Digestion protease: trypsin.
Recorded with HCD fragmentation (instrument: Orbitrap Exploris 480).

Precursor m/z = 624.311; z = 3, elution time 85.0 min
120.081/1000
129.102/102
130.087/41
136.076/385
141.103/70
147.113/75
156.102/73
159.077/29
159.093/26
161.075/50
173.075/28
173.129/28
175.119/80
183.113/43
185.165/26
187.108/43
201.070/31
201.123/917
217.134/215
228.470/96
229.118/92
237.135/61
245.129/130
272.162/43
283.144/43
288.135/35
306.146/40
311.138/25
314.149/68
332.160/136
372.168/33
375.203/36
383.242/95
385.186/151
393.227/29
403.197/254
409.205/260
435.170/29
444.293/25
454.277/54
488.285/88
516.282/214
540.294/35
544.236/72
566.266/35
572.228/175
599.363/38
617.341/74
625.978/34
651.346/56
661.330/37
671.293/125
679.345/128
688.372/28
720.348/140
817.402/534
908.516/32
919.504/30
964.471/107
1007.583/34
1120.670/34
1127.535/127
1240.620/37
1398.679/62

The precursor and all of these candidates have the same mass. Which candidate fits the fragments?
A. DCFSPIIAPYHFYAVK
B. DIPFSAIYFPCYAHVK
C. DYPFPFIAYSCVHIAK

Choice B (DIPFSAIYFPCYAHVK). The matched b and y ions number 1 for A, 12 for B and 1 for C.

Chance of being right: 0.99
Identified fragments: immonium F 120.081; a_2 201.123; y_7 817.402; immonium Y 136.076; y_7++ 409.205; internal PFSA 403.197; internal PF-CO 217.134; internal PFSAI 516.282; internal PCYAH 572.228; y_6 720.348; internal PFS 332.160; internal PF 245.129; internal PFSAIY 679.345; y_9 1127.535; internal PCYAHV 671.293; y_8 964.471; y_1-H2O 129.102; y_3 383.242; b_2 229.118; y_1 147.113; y_5 617.341; internal PFS-H2O 314.149; y_12 1398.679; internal HV 237.135; y_4 454.277; internal YF-CO 283.144; internal SAI 272.162; y_1-NH3 130.087; internal FSA 306.146; y_10 1240.620; internal FSA-H2O 288.135; internal YAH 372.168; internal PC 201.070; internal PCYA 435.170; internal SA 159.077; internal PC-CO 173.075; internal YF 311.138